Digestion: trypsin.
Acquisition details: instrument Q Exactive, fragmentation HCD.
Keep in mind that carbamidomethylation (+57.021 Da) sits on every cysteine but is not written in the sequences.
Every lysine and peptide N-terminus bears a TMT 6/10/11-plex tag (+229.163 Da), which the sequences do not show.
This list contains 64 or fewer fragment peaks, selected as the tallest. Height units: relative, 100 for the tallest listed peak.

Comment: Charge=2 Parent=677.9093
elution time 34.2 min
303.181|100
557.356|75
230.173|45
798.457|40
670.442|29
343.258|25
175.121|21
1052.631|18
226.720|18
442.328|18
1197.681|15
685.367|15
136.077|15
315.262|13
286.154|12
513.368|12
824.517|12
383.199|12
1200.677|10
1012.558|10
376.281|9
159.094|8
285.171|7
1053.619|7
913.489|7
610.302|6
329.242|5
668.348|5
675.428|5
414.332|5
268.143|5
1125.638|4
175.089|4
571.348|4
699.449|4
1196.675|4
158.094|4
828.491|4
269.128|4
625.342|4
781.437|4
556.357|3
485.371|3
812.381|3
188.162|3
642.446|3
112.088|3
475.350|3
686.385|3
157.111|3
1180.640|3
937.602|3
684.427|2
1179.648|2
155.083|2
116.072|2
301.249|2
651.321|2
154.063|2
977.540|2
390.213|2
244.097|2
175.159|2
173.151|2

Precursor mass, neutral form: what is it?
From (m/z − 1.00728) × 2 we get 1353.804 Da.

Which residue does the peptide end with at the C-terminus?
Arginine (R)

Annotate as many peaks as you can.
175.12 → y1 +R
303.18 → y2 +Q
685.37 → y6
798.46 → y7 +L
913.49 → y8 +D
1012.56 → y9 +V
343.26 → b1 +L
442.33 → b2 +V
557.36 → b3 +D
670.44 → b4 +L
824.52 → b6 +PG
937.60 → b7 +L
1052.63 → b8 +D
157.11 → y1-H2O
158.09 → y1-NH3
285.17 → y2-H2O
286.15 → y2-NH3
668.35 → y6-NH3
315.26 → a1
414.33 → a2
642.45 → a4
155.08 → internal PG
244.10 → internal DQ
383.20 → internal DLPG
112.09 → imm. R-NH3
230.17 → whole tag
1053.62 → b8 13C

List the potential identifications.
LVDLPGLDQR 99%
Probably mixed in: VNQIGSVTESIEAVK, charge 3, m/z 678.06; its peaks: y1 376.28, y2 475.35, b3 571.35, y4 675.43, b4 684.43, b6 828.49